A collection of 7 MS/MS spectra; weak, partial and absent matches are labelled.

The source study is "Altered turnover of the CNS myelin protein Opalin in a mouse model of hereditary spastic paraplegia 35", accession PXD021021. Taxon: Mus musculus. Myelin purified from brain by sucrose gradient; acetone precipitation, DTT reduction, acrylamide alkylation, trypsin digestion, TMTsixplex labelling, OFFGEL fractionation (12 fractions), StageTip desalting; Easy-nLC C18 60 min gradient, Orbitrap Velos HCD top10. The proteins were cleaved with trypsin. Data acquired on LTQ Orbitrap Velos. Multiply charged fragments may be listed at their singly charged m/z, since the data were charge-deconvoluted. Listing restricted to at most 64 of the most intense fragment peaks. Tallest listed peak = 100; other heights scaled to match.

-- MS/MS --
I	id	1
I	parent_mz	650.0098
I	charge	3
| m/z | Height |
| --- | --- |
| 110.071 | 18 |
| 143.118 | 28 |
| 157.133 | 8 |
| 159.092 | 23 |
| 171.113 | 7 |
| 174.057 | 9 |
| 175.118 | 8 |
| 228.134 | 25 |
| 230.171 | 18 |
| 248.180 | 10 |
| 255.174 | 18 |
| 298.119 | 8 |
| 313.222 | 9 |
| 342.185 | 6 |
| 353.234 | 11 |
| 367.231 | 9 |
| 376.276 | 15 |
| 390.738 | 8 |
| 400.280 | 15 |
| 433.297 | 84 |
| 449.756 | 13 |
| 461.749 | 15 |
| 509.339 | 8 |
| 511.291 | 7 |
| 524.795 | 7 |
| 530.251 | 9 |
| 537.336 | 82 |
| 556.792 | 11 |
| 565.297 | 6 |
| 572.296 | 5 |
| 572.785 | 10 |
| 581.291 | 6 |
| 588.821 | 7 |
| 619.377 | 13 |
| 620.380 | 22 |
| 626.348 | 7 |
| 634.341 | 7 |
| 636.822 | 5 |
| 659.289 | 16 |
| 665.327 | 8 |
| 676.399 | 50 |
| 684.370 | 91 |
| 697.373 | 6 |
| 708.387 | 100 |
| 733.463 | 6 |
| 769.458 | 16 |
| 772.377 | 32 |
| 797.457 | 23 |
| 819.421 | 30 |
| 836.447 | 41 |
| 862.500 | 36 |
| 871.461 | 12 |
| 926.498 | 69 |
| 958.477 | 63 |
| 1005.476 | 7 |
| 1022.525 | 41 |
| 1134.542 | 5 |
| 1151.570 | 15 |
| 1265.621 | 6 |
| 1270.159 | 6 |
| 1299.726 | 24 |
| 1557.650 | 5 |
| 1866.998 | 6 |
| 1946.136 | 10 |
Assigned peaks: nothing assigned
Candidates, best first: no confident match

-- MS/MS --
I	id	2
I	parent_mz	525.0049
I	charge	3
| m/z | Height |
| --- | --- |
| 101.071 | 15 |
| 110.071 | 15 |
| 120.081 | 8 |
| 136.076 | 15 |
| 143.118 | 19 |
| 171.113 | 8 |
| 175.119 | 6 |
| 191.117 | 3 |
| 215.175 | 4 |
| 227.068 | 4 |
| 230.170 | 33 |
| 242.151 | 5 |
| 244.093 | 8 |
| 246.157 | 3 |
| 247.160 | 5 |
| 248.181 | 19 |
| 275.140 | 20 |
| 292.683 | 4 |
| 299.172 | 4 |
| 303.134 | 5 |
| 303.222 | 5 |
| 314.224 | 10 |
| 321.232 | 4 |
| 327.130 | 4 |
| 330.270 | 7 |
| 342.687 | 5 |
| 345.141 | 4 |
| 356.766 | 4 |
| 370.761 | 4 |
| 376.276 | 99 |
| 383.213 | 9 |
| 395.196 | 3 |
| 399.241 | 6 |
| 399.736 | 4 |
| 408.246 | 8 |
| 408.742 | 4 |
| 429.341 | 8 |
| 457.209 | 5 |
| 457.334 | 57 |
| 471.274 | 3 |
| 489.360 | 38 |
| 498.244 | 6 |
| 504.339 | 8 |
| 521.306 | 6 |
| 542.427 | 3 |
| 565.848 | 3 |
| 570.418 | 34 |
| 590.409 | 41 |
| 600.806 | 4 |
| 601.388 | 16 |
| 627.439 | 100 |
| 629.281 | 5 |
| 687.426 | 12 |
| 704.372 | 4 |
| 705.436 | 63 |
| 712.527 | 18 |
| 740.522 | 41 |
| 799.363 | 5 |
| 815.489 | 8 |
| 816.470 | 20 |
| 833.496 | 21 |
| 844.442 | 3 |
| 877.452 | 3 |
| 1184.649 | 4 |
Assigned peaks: [(376.28, "y(1) +K(tmt)"), (489.36, "y(2) +I"), (590.41, "y(3) +T"), (705.44, "y(4) +D"), (833.50, "y(5) +Q"), (457.33, "b(2) +K(tmt)V"), (570.42, "b(3) +L"), (627.44, "b(4) +G"), (314.22, "b(4)++"), (740.52, "b(5) +L"), (370.76, "b(5)++"), (687.43, "y(4)-H2O"), (815.49, "y(5)-H2O"), (816.47, "y(5)-NH3"), (408.25, "y(5)-H2O++"), (408.74, "y(5)-NH3++"), (330.27, "a(1)"), (429.34, "a(2)"), (542.43, "a(3)"), (712.53, "a(5)"), (143.12, "internal LG-CO"), (171.11, "internal LG"), (242.15, "internal LQ"), (244.09, "internal QD"), (299.17, "internal GLQ"), (327.13, "internal QDT-H2O"), (345.14, "internal QDT"), (101.07, "Q immonium"), (230.17, "tag ion")]
Candidates, best first:
  K(tmt)VLGLQDTIK(tmt) (85%)

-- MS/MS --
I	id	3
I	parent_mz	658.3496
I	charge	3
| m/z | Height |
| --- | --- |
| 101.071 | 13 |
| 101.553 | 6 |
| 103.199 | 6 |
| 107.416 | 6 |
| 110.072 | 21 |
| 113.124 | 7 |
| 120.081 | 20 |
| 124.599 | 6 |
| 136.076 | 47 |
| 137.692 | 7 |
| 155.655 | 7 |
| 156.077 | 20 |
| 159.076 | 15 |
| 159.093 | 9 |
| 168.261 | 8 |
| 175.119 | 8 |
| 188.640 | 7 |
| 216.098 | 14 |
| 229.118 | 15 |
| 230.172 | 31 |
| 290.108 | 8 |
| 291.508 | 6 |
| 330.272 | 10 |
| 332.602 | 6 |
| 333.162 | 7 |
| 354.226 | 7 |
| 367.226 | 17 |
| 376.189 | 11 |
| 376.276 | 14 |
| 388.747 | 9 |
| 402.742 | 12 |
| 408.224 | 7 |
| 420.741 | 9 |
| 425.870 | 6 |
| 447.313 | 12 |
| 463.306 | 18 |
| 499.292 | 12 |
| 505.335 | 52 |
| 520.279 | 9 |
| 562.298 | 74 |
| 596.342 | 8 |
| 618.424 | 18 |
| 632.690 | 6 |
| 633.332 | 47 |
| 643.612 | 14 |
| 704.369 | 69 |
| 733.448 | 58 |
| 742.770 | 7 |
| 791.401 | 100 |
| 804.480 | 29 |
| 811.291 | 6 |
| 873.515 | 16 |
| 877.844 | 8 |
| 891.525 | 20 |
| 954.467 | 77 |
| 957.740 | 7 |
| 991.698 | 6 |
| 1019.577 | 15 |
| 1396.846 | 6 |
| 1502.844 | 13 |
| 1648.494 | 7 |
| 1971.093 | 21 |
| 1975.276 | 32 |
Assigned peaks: [(175.12, "y(1) +R"), (562.30, "y(6)"), (633.33, "y(7) +A"), (704.37, "y(8) +A"), (791.40, "y(9) +S"), (954.47, "y(10) +Y"), (505.34, "b(2) +K(tmt)F"), (618.42, "b(3) +L"), (733.45, "b(4) +D"), (367.23, "b(4)++"), (804.48, "b(5) +A"), (402.74, "b(5)++"), (891.53, "b(6) +S"), (1019.58, "b(7) +Q"), (873.52, "b(6)-H2O"), (330.27, "a(1)"), (159.08, "internal AS"), (216.10, "internal SQ"), (229.12, "internal LD"), (376.19, "internal FLD"), (101.07, "Q immonium"), (120.08, "F immonium"), (136.08, "Y immonium"), (230.17, "tag ion")]
Candidates, best first:
  K(tmt)FLDASQYSAAGGSSVR (99%)

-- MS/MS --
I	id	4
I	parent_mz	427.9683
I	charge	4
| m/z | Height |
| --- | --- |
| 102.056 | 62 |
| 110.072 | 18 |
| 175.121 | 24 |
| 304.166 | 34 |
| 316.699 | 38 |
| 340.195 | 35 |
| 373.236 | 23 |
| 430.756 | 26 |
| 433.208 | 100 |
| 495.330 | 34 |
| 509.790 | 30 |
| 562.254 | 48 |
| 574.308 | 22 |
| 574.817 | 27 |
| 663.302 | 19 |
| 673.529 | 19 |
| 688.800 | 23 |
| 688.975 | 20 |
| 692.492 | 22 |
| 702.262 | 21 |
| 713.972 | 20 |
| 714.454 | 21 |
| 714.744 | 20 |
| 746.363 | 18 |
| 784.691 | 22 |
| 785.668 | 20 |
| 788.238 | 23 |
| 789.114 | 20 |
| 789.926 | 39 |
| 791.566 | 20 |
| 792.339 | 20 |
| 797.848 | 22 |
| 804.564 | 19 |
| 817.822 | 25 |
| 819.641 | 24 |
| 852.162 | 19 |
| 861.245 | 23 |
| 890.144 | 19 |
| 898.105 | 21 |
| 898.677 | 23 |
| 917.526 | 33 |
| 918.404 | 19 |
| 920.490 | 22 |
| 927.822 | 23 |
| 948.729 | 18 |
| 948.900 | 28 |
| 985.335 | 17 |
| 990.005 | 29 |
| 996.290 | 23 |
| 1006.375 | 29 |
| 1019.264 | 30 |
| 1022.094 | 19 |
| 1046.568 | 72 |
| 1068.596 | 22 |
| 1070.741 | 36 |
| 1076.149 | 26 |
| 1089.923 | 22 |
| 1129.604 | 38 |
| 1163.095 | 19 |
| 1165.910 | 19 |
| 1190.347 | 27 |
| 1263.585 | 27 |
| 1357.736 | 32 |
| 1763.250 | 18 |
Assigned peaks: [(175.12, "y(1) +R"), (304.17, "y(2) +E"), (433.21, "y(3) +E"), (562.25, "y(4) +E"), (663.30, "y(5) +T"), (792.34, "y(6) +E"), (495.33, "b(2) +K(tmt)H"), (316.70, "b(3)++ +H"), (430.76, "b(5)++ +LD"), (917.53, "b(6) +G"), (1046.57, "b(7) +E"), (574.31, "b(8)++ +T"), (1129.60, "b(8)-H2O"), (102.06, "E immonium"), (110.07, "H immonium")]
Candidates, best first:
  K(tmt)HHLDGETEEER (95%)

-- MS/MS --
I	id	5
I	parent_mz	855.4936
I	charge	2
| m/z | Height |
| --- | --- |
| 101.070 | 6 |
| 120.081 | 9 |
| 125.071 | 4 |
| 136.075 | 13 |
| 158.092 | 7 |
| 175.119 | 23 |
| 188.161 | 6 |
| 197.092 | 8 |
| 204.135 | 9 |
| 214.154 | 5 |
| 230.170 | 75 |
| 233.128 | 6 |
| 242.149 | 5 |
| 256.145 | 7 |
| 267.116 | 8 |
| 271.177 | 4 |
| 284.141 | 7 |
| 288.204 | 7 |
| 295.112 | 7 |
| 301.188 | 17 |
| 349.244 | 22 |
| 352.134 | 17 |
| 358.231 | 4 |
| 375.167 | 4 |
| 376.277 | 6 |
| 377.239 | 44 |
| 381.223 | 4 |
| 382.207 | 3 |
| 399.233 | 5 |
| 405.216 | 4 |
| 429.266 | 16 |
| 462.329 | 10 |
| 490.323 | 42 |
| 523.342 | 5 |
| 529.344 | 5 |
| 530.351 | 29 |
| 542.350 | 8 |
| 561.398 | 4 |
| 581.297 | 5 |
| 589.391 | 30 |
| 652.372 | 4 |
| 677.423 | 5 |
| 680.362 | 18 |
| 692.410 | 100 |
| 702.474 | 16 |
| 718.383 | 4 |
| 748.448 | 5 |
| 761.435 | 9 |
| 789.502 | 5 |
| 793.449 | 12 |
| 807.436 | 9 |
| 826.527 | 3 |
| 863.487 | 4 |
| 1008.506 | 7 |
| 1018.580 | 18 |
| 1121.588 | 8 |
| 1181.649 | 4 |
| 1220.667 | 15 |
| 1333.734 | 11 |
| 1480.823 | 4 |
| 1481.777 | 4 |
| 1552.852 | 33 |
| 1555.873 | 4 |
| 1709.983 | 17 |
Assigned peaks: [(175.12, "y(1) +R"), (288.20, "y(2) +I"), (529.34, "y(4) +LQ"), (692.41, "y(5) +Y"), (807.44, "y(6) +N(deam)"), (1008.51, "y(8) +SN"), (1121.59, "y(9) +L"), (1220.67, "y(10) +V"), (1333.73, "y(11) +I"), (377.24, "b(1) +(tmt)-F"), (490.32, "b(2) +I"), (589.39, "b(3) +V"), (702.47, "b(4) +L"), (789.50, "b(5) +S"), (1018.58, "b(7) +NN(deam)"), (1181.65, "b(8) +Y"), (158.09, "y(1)-NH3"), (271.18, "y(2)-NH3"), (399.23, "y(3)-NH3"), (349.24, "a(1)"), (462.33, "a(2)"), (561.40, "a(3)"), (1709.98, "precursor"), (214.15, "internal LQ-CO"), (242.15, "internal LQ"), (405.22, "internal YLQ"), (101.07, "Q immonium"), (120.08, "F immonium"), (136.08, "Y immonium"), (230.17, "tag ion")]
Candidates, best first:
  (tmt)-FIVLSNN(deam)YLQIR (99%)

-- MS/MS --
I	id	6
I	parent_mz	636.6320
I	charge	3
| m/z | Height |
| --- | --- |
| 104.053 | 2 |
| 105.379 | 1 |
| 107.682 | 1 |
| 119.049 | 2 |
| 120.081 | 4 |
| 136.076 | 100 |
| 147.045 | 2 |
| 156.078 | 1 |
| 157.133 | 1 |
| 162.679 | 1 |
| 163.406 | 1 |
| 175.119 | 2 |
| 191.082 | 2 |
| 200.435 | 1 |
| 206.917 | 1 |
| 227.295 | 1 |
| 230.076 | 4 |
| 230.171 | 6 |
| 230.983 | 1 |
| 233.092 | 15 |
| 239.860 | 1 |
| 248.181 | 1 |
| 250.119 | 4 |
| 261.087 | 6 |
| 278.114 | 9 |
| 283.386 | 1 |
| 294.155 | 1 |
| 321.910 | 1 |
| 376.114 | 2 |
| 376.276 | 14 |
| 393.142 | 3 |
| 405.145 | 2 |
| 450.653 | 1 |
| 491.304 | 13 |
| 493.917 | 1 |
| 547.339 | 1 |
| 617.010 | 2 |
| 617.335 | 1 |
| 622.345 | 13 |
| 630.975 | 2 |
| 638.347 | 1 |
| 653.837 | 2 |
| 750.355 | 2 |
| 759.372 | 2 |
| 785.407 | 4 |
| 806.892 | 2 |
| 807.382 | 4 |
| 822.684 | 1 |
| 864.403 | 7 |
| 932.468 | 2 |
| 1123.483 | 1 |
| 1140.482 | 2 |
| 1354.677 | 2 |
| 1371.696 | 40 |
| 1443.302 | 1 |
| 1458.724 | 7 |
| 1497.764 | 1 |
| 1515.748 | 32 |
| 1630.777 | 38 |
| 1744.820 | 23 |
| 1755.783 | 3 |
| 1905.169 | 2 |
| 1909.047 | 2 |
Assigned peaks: [(376.28, "y(1) +K(tmt)"), (491.30, "y(2) +D"), (622.35, "y(3) +M"), (785.41, "y(4) +Y"), (932.47, "y(5) +F"), (1371.70, "y(9)"), (1458.72, "y(10) +S"), (1515.75, "y(11) +G"), (1630.78, "y(12) +D"), (1744.82, "y(13) +N"), (278.11, "b(2) +YN"), (393.14, "b(3) +D"), (1123.48, "b(10)"), (1354.68, "y(9)-NH3"), (806.89, "y(12)-H2O++"), (807.38, "y(12)-NH3++"), (864.40, "y(13)-NH3++"), (261.09, "b(2)-NH3"), (376.11, "b(3)-NH3"), (250.12, "a(2)"), (230.08, "internal ND"), (750.36, "internal PGREFY"), (104.05, "M immonium"), (120.08, "F immonium"), (136.08, "Y immonium"), (230.17, "tag ion")]
Candidates, best first:
  YNDGSPGREFYMDK(tmt) (99%)

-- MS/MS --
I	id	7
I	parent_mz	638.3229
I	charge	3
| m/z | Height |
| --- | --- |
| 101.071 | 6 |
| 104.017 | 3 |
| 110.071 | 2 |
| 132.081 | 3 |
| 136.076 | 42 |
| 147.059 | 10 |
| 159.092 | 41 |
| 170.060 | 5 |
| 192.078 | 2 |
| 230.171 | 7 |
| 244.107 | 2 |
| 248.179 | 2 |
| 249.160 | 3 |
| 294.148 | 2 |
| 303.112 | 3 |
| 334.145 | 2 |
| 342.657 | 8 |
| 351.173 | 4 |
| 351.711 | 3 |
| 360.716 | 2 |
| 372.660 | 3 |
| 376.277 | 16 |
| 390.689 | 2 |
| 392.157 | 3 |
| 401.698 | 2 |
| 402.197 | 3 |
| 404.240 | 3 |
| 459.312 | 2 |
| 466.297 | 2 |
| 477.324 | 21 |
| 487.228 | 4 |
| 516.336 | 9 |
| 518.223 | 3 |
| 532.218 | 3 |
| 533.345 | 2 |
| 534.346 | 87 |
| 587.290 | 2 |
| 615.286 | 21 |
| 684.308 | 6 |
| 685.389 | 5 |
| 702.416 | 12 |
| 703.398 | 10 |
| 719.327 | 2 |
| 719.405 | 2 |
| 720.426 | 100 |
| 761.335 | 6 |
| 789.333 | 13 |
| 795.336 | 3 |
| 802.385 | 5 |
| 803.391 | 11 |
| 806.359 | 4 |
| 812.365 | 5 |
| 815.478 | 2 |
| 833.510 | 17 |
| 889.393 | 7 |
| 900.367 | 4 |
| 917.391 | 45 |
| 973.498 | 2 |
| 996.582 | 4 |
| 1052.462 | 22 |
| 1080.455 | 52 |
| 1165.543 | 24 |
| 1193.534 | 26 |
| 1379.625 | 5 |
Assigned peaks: [(376.28, "y(1) +K(tmt)"), (477.32, "y(2) +T"), (534.35, "y(3) +G"), (720.43, "y(4) +W"), (360.72, "y(4)++"), (833.51, "y(5) +I"), (996.58, "y(6) +Y"), (487.23, "b(4)"), (615.29, "b(5) +Q"), (789.33, "b(6) +C(pam)"), (917.39, "b(7) +Q"), (1080.46, "b(8) +Y"), (1193.53, "b(9) +I"), (1379.63, "b(10) +W"), (459.31, "y(2)-H2O"), (516.34, "y(3)-H2O"), (702.42, "y(4)-H2O"), (703.40, "y(4)-NH3"), (351.71, "y(4)-H2O++"), (900.37, "b(7)-NH3"), (532.22, "b(8)-NH3++"), (587.29, "a(5)"), (761.34, "a(6)"), (889.39, "a(7)"), (1052.46, "a(8)"), (1165.54, "a(9)"), (244.11, "internal WG"), (303.11, "internal QC(pam)"), (101.07, "Q immonium"), (136.08, "Y immonium"), (159.09, "W immonium"), (230.17, "tag ion")]
Candidates, best first:
  TRDNQC(pam)QYIWGTK(tmt) (99%)